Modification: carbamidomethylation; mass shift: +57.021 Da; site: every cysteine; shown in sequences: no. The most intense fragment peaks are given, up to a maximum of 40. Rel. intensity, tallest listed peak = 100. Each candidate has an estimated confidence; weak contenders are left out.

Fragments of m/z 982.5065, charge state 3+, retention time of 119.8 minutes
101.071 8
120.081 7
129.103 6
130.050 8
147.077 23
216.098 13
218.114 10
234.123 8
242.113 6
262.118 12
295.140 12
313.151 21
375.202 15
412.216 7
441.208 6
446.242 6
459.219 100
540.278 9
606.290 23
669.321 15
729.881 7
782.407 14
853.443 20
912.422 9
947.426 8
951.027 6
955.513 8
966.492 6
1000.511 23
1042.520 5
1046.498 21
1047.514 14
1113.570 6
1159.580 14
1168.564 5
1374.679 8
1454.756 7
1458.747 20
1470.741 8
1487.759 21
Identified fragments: 459.219 -> y5, 606.290 -> y6, 147.077 -> y1, 1487.759 -> b14, 1046.498 -> b10, 313.151 -> internal PSQ, 1458.747 -> y14, 375.202 -> b3, 669.321 -> internal PSQVQE, 1159.580 -> b11, 1047.514 -> y10, 216.098 -> internal SQ, 262.118 -> b2, 295.140 -> internal PSQ-18, 218.114 -> y2, 540.278 -> internal PSQVQ, 1374.679 -> b13, 101.071 -> imm Q, 130.050 -> y1-17, 234.123 -> a2, 1470.741 -> b14-17, 947.426 -> b9, 120.081 -> imm F, 242.113 -> internal PGS, 446.242 -> b4, 441.208 -> y5-18
Leading candidate: NFLAGSQDNVISQIPSQVQELAFPGSAQ
ID confidence: probable
Formula: C129H201N35O44 | Calculated mass: 2944.4567 Da | Precursor error: +13.9 ppm | Share of listed intensity explained: 76% | Bond coverage: 13 of 27 | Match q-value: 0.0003 | Specificity: one end was not made by the enzyme

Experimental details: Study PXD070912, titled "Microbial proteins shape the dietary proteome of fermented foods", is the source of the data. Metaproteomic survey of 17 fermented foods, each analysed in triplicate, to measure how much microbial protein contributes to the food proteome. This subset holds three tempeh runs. Recorded for this sample: material: tempeh; extract: SDS lysate, S-Trap tryptic peptides. The enzyme used for digestion was trypsin. Spectra were acquired by HCD fragmentation; the instrument was Orbitrap Exploris 480.